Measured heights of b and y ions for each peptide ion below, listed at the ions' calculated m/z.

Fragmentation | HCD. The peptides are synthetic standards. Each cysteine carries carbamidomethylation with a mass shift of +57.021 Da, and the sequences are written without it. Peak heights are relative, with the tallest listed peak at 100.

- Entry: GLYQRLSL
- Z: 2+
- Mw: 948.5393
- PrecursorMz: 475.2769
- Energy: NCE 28
m/z | Relative intensity [%] | label
----- | ----- | -----
132.102 | 18 | y1+
171.113 | 14 | b2+
219.134 | 14 | y2+
309.672 | 2 | b5++
334.176 | 3 | b3+
390.224 | 26 | y6++
409.730 | 2 | b7++
488.319 | 19 | y4+
616.378 | 47 | y5+
618.336 | 9 | b5+
731.420 | 10 | b6+
779.441 | 100 | y6+
818.452 | 12 | b7+

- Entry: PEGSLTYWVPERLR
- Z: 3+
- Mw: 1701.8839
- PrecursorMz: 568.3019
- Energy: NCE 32
m/z | Relative intensity [%] | label
----- | ----- | -----
175.119 | 8 | y1+
222.656 | 1 | y3++
227.103 | 18 | b2+
284.124 | 5 | b3+
288.203 | 1 | y2+
335.703 | 6 | y5++
371.156 | 2 | b4+
385.238 | 2 | y6++
444.304 | 3 | y3+
478.277 | 3 | y7++
559.809 | 7 | y8++
610.333 | 13 | y9++
666.875 | 9 | y10++
670.399 | 15 | y5+
710.391 | 9 | y11++
738.902 | 100 | y12++
748.351 | 2 | b7+
769.468 | 3 | y6+
803.423 | 76 | y13++
955.547 | 3 | y7+
1118.611 | 1 | y8+

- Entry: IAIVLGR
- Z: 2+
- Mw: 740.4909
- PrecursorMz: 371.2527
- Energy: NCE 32
m/z | Relative intensity [%] | label
----- | ----- | -----
175.119 | 24 | y1+
185.128 | 46 | b2+
232.140 | 12 | y2+
298.213 | 4 | b3+
345.224 | 47 | y3+
397.281 | 1 | b4+
444.293 | 89 | y4+
557.377 | 100 | y5+
628.414 | 74 | y6+

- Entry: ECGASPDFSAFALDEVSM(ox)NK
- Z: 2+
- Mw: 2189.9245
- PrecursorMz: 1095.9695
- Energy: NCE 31
m/z | Relative intensity [%] | label
----- | ----- | -----
147.113 | 5 | y1+
261.156 | 26 | y2+
290.081 | 39 | b2+
347.102 | 46 | b3+
408.191 | 26 | y3+
418.139 | 26 | b4+
495.223 | 100 | y4+
505.171 | 26 | b5+
594.292 | 39 | y5+
717.251 | 5 | b7+
723.334 | 54 | y6+
838.361 | 60 | y7+
843.888 | 18 | y15++
864.319 | 11 | b8+
951.445 | 60 | y8+
1022.482 | 79 | y9+
1169.551 | 70 | y10+
1240.588 | 51 | y11+
1327.620 | 60 | y12+
1474.688 | 25 | y13+
1589.715 | 14 | y14+
1686.768 | 84 | y15+
1773.800 | 12 | y16+

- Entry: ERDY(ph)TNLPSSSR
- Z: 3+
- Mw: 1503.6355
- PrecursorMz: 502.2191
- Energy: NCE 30
m/z | Relative intensity [%] | label
----- | ----- | -----
175.119 | 2 | y1+
267.138 | 29 | y5++
323.680 | 1 | y6++
349.183 | 5 | y3+
373.131 | 1 | b5++
401.178 | 1 | b3+
430.153 | 2 | b6++
436.215 | 23 | y4+
486.695 | 6 | b7++
533.268 | 100 | y5+
644.208 | 4 | b4+
646.352 | 2 | y6+
745.255 | 4 | b5+
859.298 | 40 | b6+
972.382 | 7 | b7+